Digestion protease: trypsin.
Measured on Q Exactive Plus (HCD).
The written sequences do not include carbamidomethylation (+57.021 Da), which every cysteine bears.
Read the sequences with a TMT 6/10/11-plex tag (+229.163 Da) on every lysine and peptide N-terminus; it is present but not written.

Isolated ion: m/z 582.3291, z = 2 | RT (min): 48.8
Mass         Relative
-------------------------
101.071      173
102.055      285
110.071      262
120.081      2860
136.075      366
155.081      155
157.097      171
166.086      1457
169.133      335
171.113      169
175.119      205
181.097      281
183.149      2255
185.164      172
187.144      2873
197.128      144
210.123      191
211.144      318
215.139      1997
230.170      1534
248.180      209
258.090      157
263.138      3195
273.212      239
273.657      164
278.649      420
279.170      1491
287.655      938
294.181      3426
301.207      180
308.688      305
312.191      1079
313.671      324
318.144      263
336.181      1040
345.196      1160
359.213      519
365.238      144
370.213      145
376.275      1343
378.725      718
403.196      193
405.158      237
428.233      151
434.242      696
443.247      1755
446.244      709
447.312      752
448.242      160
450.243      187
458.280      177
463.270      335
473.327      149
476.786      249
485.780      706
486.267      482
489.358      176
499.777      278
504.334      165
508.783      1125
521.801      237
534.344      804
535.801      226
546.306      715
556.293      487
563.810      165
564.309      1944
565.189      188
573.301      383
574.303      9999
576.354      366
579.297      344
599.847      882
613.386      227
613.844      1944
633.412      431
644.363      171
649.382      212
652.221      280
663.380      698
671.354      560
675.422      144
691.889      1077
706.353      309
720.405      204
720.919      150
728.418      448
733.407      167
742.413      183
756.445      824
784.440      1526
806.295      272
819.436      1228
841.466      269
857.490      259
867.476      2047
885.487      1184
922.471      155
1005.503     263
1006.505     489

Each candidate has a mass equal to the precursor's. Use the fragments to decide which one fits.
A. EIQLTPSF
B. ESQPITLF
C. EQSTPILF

B, i.e. ESQPITLF. Matched ions (b and y): 3 for A, 8 for B and 5 for C.

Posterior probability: 0.99
Fragment assignments: 574.303 (b3) | 294.181 (internal PIT-H2O) | 120.081 (imm F) | 867.476 (b6-H2O) | 230.170 (tag ion) | 784.440 (b5) | 279.170 (y2) | 166.086 (y1) | 885.487 (b6) | 312.191 (internal PIT) | 756.445 (a5) | 546.306 (a3) | 446.244 (b2) | 671.354 (b4) | 359.213 (b1) | 556.293 (b3-H2O) | 102.055 (imm E) | 857.490 (a6) | 101.071 (imm Q) | 428.233 (b2-H2O)